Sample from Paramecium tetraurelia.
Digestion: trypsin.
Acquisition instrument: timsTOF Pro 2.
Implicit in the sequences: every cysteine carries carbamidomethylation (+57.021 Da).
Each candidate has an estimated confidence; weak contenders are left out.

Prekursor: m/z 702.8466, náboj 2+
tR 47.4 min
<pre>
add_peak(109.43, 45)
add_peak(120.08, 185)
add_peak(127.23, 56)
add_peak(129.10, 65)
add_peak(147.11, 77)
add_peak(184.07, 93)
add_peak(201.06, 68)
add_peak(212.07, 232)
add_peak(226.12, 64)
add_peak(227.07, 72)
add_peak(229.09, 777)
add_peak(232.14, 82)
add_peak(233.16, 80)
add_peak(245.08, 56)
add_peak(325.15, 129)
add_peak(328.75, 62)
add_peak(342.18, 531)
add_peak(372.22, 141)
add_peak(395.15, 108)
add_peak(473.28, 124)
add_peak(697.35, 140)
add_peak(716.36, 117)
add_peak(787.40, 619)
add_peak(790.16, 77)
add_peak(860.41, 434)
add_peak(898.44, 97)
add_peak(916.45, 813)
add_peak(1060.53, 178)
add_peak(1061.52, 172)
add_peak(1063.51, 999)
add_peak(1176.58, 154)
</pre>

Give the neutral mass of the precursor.
With 1.00728 as the proton mass, (m/z − 1.00728) × 2 = 1403.679 Da.

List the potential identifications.
NNLFEAQDLQGR 99%

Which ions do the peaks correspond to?
120.08 [imm(F)], 212.07 [b2-NH3], 229.09 [b2], 232.14 [y2], 325.15 [b3-NH3], 342.18 [b3], 473.28 [y4], 716.36 [y6], 787.40 [y7], 898.44 [y8-H2O], 916.45 [y8], 1063.51 [y9], 1176.58 [y10]

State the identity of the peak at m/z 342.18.
m/z 342.18 is identified as b3, representing the first 3 residues (NNL), charge 1+.

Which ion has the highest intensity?
Peak at m/z 1063.51, assigned y9: the last 9 residues (FEAQDLQGR), charge 1+.

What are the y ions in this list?
y2, y4, y6, y7, y8, y9 and y10.

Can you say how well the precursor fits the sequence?
A theoretical m/z of 702.8469 puts the error at -0.5 ppm.